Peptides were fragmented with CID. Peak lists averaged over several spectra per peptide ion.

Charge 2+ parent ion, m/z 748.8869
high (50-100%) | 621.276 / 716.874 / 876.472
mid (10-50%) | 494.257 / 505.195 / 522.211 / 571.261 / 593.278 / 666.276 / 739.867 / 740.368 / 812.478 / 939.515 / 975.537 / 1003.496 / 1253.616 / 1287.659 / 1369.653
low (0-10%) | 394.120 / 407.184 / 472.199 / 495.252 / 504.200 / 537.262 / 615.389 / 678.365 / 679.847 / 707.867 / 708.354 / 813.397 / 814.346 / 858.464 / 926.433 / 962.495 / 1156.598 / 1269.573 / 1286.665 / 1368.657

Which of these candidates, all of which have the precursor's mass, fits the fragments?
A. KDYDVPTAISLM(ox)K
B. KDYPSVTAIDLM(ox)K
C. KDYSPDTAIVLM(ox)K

KDYDVPTAISLM(ox)K, labeled A.

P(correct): 99%
Interpreted peaks: y(8) (876.472), prec-CH4SO²⁺ (716.874), b(5) (621.276), y(8)-CH4SO (812.478), prec-NH3²⁺ (740.368), b(4) (522.211), prec-H2O²⁺ (739.867), b(9) (1003.496), y(4) (494.257), a(5) (593.278), y(9) (975.537), y(11) (1253.616), b(10)-NH3²⁺ (537.262), int(DYD) (394.120), y(6) (678.365), b(4)-H2O (504.200), y(8)-H2O (858.464), b(3) (407.184), y(12) (1368.657), y(4) isotope (495.252)